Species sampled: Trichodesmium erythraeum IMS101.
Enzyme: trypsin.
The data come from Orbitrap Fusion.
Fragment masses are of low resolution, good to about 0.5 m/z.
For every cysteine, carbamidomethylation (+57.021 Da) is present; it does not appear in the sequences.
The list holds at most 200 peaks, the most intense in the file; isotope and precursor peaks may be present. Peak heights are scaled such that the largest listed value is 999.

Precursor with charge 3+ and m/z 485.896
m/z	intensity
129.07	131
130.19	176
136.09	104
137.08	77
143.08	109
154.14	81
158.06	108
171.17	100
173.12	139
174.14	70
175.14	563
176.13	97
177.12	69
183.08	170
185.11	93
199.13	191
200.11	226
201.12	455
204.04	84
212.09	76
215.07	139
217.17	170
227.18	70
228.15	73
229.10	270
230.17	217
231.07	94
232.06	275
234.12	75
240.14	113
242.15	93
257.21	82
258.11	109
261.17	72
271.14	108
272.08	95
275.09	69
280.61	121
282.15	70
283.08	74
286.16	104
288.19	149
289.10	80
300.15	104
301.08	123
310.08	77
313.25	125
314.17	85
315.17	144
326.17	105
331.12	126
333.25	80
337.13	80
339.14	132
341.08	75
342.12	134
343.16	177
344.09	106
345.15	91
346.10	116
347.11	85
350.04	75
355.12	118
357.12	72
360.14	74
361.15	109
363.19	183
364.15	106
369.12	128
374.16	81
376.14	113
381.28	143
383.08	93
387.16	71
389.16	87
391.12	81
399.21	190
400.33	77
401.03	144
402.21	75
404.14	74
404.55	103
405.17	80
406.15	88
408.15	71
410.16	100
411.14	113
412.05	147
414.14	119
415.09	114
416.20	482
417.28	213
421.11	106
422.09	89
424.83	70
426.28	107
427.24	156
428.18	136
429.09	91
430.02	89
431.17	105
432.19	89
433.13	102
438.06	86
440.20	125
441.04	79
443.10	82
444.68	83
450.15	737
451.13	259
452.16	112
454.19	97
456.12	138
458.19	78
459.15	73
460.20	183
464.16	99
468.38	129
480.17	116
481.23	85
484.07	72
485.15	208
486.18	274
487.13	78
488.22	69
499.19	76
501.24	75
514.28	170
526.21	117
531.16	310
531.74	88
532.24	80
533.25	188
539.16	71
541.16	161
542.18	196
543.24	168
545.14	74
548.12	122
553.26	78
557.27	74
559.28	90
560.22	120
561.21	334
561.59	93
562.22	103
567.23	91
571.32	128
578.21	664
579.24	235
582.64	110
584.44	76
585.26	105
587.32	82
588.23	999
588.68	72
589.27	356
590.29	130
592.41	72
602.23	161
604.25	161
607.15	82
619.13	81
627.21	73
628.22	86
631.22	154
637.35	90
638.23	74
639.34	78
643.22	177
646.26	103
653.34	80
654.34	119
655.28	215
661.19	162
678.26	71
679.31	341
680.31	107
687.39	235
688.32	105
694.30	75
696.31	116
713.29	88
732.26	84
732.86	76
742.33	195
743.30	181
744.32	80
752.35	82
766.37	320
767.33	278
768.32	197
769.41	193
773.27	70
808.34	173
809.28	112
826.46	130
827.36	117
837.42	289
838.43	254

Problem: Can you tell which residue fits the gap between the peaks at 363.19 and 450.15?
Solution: The residue mass of serine (S) is 87.03, which matches the gap of 86.96.

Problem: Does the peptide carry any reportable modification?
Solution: Negative.

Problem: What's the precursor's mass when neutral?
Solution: 1454.666 Da [(m/z − 1.00728) × 3].

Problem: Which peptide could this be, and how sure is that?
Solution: ACVEAVFTQSGMR (prob. 99%)

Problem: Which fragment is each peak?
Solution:
y4	450.15
y5	578.21
y1	175.14
y6	679.31
y5-NH3	561.21
b5	531.16
b2	232.06
y4 M+1	451.13
y5 M+1	579.24
b4	460.20
y3	363.19
b3	331.12
y6 M+1	680.31
a2	204.04

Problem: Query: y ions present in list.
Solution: y1, y3, y4, y5 and y6.